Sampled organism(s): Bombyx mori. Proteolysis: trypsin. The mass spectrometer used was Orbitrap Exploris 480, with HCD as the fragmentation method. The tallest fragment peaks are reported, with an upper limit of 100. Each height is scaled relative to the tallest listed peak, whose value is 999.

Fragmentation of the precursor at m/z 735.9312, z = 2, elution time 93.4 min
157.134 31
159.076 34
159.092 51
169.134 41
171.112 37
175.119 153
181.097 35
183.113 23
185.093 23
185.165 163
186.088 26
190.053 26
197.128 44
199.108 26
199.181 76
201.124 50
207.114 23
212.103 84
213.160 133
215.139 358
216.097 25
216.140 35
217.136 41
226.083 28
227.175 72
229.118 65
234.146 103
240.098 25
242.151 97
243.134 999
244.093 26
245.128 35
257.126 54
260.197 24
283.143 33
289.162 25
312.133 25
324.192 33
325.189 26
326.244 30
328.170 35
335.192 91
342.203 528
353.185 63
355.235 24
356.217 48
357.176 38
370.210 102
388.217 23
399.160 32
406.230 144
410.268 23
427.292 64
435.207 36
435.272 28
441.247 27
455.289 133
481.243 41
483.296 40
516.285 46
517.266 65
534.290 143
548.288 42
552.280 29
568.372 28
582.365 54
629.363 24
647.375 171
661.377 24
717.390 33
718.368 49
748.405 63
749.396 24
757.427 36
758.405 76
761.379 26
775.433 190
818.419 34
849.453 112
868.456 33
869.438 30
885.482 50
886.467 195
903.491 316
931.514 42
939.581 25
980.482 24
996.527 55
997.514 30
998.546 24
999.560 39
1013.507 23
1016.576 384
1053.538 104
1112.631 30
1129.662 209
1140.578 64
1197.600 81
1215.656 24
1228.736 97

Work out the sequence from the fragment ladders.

For the precursor at m/z 735.9312 in charge state 2+, the neutral mass is 1469.848 Da.

Reading the y ions from the C-terminus, with water plus a proton (19.018) as the start:
y2 234.146: +215.128 = a gap that fits K + S (order open)
y3 335.192: +101.046 = T
y4 406.230: +71.038 = A
y5 534.290: +128.060 = Q
y6 647.375: +113.085 = L/I
y7 775.433: +128.058 = Q
y8 903.491: +128.058 = Q
y9 1016.576: +113.085 = L/I
y10 1129.662: +113.086 = L/I
y11 1228.736: +99.074 = V
What remains between the final y ion and the whole peptide (MH+)? 242.12 = a gap that fits E + L/I, or K + N, or N + Q (order open)

Here is the b series, read from the N-terminus and starting from a proton (1.007):
b2 243.134: +242.127 = a gap that fits E + L/I, or K + N (order open)
b3 342.203: +99.069 = V
b4 455.289: +113.086 = L/I
b5 568.372: +113.083 = L/I

Combined: <242.127>VLLQQLQAT<215.128>. These steps give only the mass of each gap. L is written for L/I.

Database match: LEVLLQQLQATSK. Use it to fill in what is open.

LE accounts for the 242.127 gap (calc. 242.127).
SK accounts for the 215.128 gap (calc. 215.127).
The peptide's calculated mass is 1469.845 Da.

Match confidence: near certain
Assignments: VL-CO internal = 185.17, LL-CO internal = 199.18, EV-CO internal = 201.12, VL internal = 213.16, a2+ = 215.14, a2+ iso1 = 216.14, LL internal = 227.18, EV internal = 229.12, y2+ = 234.15, LQ internal = 242.15, b2+ = 243.13, QQ internal = 257.13, y6++ = 324.19, VLL internal = 326.24, y3+ = 335.19, b3+ = 342.20, LLQ internal = 355.24, LQQ internal = 370.21, y7++ = 388.22, y4+ = 406.23, a4+ = 427.29, QLQA internal = 441.25, b4+ = 455.29, LLQQ internal = 483.30, y5-NH3+ = 517.27, y5+ = 534.29, b5+ = 568.37, y6-H2O+ = 629.36, y6+ = 647.38, y7-H2O+ = 757.43, y7-NH3+ = 758.41, y7+ = 775.43, y8-H2O+ = 885.48, y8-NH3+ = 886.47, y8+ = 903.49, y9+ = 1016.58, y10-NH3+ = 1112.63, y10+ = 1129.66, y11+ = 1228.74